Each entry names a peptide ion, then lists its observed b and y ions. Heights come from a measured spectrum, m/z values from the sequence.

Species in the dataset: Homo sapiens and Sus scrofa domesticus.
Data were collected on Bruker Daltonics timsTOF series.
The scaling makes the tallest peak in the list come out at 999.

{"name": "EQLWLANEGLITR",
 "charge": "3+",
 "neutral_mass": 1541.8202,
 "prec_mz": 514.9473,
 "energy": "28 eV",
 "mz_array": [276.167,371.193,389.251,502.335,557.272,559.356,670.356,688.399,802.442,855.436],
 "intensity_array": [561,733,638,219,400,999,552,295,457,485],
 "assignment": ["y2","b3","y3","y4","b4","y5","b5","y6","y7","b7"]}

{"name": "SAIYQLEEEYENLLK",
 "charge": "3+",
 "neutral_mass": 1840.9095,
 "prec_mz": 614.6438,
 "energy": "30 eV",
 "mz_array": [272.160,390.219,435.224,563.282,616.366,676.366,779.430,805.409,908.472,1037.515],
 "intensity_array": [942,874,829,511,999,125,511,136,590,670],
 "assignment": ["b3","y6++","b4","b5","y5","b6","y6","b7","y7","y8"]}

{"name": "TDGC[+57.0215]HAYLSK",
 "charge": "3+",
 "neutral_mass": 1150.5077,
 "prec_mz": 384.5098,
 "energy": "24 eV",
 "mz_array": [234.145,347.229,359.698,439.713,503.208,510.292,525.737,571.193,581.329,642.230,718.388],
 "intensity_array": [907,578,944,742,550,632,999,440,742,742,92],
 "assignment": ["y2","y3","y6++","y7++","b9++","y4","y9++","b5","y5","b6","y6"]}

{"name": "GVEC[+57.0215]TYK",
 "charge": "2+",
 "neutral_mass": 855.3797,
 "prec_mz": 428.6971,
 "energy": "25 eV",
 "mz_array": [310.176,411.224,446.170,571.254,700.297,710.281],
 "intensity_array": [531,493,105,456,999,84],
 "assignment": ["y2","y3","b4","y4","y5","b6"]}